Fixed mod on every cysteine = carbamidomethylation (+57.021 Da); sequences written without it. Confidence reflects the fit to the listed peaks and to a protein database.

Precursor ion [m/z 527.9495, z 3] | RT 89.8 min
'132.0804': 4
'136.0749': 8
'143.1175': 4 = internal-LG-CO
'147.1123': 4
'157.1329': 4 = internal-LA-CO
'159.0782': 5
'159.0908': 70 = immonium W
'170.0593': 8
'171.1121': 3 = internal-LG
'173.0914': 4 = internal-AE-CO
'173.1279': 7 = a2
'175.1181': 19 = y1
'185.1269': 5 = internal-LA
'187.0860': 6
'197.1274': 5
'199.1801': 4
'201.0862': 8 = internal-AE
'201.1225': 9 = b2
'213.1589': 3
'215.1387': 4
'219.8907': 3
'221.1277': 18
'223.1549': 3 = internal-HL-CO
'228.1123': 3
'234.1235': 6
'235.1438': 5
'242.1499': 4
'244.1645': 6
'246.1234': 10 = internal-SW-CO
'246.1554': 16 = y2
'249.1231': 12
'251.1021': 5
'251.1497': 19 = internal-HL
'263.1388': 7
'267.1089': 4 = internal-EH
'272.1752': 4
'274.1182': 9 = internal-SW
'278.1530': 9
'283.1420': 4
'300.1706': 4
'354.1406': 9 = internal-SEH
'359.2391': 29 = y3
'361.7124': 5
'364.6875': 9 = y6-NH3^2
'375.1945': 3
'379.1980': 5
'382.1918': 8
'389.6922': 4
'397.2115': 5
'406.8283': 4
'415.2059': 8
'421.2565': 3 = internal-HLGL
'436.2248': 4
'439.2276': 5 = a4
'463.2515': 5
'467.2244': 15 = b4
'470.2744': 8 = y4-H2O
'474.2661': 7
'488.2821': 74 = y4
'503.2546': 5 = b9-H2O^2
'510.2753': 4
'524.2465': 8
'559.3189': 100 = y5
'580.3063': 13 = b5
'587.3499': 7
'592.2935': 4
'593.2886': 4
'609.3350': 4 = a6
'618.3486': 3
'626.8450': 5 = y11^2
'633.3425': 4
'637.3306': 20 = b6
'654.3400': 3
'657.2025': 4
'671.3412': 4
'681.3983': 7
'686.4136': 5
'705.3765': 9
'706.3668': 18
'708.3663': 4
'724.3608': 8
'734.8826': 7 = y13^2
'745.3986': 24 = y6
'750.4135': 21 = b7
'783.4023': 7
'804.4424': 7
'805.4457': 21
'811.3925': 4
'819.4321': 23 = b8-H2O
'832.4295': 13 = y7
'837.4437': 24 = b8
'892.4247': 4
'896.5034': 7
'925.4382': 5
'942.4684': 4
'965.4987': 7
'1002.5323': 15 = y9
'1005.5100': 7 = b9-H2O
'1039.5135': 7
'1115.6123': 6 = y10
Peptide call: ISEHLGLSWAELAR 0.99
Chemical formula: C71H112N20O21
Monoisotopic mass: 1580.8311 Da
Precursor mass error: -2.8 ppm
Intensity explained: 63%
Bonds covered: 13 of 13
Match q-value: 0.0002
Order not fixed by the main ion series: none

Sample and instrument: The biological material was derived from Homo sapiens. The sample: material: retinal pigment epithelium, organelle-enriched fraction; clinical group: early AMD (Minnesota Grading System stage 2). The enzyme used for digestion was trypsin. The experiment used Orbitrap Fusion Lumos as its mass spectrometer.